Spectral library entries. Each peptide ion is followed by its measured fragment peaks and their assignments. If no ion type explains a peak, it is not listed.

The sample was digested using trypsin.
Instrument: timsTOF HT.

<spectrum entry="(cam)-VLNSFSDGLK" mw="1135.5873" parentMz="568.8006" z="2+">
<peak_mz>72.081 84.079 86.095 129.102 202.082 207.112 228.134 235.108 242.185 260.089 260.196 270.180 297.156 315.164 317.217 322.139 373.171 384.222 407.154 432.243 437.167 501.261 519.276 666.345 753.375 850.386 867.418 980.493</peak_mz>
<abundance>2 3 3 11 3 4 3 3 100 4 6 12 1 4 34 2 2 3 3 10 1 1 14 6 8 2 19 4</abundance>
<ann>"Imm-V" "Imm-K-NH3" "Imm-L/I" "a1" "int. NS" "int. SF-CO" "int. LN" "int. SF" "a2" "int. SDG" "y2" "b2" "int. LNS-H2O" "int. LNS" "y3" "int. SFS" "int. SDGL" "b3" "int. FSDG" "y4" "int. SFSD" "y5-H2O" "y5" "y6" "y7" "y8-NH3" "y8" "y9"</ann>
</spectrum>
Assignment confidence: high, 85%